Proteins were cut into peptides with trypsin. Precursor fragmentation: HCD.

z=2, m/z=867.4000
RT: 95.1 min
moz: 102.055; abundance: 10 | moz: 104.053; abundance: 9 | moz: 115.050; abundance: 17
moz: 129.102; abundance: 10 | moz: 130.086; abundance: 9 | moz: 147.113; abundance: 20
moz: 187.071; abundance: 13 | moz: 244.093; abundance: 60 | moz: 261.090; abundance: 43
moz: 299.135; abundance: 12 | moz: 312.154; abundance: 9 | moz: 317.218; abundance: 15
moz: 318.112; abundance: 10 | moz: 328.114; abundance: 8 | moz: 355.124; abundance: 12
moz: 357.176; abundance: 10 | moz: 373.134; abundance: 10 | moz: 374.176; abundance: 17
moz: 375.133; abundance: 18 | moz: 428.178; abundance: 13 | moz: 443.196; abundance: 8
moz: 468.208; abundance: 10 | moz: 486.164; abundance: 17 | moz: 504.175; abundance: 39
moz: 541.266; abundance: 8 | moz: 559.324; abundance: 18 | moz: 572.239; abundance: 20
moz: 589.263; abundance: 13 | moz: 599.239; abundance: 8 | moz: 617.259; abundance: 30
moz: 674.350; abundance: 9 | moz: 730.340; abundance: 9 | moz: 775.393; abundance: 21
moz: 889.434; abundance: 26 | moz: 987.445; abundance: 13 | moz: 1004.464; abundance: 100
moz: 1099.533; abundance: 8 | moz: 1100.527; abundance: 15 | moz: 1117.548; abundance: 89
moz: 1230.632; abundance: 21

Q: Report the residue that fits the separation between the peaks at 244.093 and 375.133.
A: Observed 131.040, residue mass 131.040, matched to methionine (M).

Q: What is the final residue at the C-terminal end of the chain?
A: K, lysine.

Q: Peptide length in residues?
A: Residue count: 16.

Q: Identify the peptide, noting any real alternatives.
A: GGEMEILN(deam)NTDNQGIK
Confidence: 90%
Lower-ranked matches: GGEMEILNN(deam)TDNQGIK - 10%

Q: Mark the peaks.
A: immonium E at 102.055; immonium M at 104.053; b2 at 115.050; y1-H2O at 129.102; y1-NH3 at 130.086; y1 at 147.113; GE internal at 187.071; b3 at 244.093; EM internal at 261.090; y3 at 317.218; GEM internal at 318.112; MEI internal at 374.176; b4 at 375.133; b5-H2O at 486.164; b5 at 504.175; y5 at 559.324; a6 at 589.263; b6 at 617.259; y6 at 674.350; b7 at 730.340; y7 at 775.393; y8 at 889.434; y9-NH3 at 987.445; y9 at 1004.464; y10-H2O at 1099.533; y10-NH3 at 1100.527; y10 at 1117.548; y11 at 1230.632

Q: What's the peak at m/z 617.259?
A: At m/z 617.259 the ion is b6, which denotes the first 6 residues (GGEMEI), charge 1+.